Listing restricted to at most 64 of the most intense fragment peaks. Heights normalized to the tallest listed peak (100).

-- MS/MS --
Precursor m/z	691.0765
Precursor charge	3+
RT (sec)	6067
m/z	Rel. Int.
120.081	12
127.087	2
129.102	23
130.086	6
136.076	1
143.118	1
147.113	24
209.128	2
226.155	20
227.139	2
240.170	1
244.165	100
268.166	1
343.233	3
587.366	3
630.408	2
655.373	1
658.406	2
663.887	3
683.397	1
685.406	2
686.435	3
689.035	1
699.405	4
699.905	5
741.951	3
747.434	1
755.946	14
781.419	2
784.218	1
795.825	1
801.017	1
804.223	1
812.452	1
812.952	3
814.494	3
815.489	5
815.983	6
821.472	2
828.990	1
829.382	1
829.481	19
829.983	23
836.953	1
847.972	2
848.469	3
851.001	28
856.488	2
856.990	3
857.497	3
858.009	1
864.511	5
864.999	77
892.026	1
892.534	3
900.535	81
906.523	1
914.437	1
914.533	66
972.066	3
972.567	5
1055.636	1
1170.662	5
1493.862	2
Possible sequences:
#1 [Carbamidomethyl]-RLFLVQLQDRALFAVPK 0.25
#2 other 0.75
Observed mass: 2070.208 Da
Fragment matches: 147.113 y1, 244.165 y2, 343.233 y3, 587.366 b4, 686.435 b5, 814.494 b6, 1055.636 b8, 1170.662 b9, 663.887 b10^2, 699.405 b11^2, 755.946 b12^2, 829.481 b13^2, 864.999 b14^2, 914.533 b15^2, 129.102 y1-H2O, 130.086 y1-NH3, 226.155 y2-H2O, 227.139 y2-NH3, 655.373 b10-NH3^2, 1493.862 b12-NH3, 747.434 b12-NH3^2, 856.488 b14-NH3^2, 685.406 p-NH3^3, 268.166 internal-AVP, 120.081 imm. F, 699.905 b11^2 isotope, 829.983 b13^2 isotope, 856.990 b14-NH3^2 isotope, 857.497 b14-NH3^2 2nd isotope

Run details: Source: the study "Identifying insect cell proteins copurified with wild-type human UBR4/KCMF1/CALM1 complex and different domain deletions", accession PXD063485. The biological material was derived from Trichoplusia ni. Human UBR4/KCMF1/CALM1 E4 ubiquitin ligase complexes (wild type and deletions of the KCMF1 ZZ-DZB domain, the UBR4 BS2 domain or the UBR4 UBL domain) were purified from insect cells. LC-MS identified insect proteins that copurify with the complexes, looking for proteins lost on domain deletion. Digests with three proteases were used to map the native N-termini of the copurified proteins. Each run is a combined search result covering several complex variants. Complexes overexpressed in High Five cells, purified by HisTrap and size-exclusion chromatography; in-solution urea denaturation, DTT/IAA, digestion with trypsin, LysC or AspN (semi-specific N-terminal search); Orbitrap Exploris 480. Conditions of this sample: strain: High Five cells; material: purified recombinant human UBR4/KCMF1/CALM1 complex with copurified insect proteins; extract: HisTrap affinity and size-exclusion purification. The digestion used trypsin. Setup: Orbitrap Exploris 480, HCD.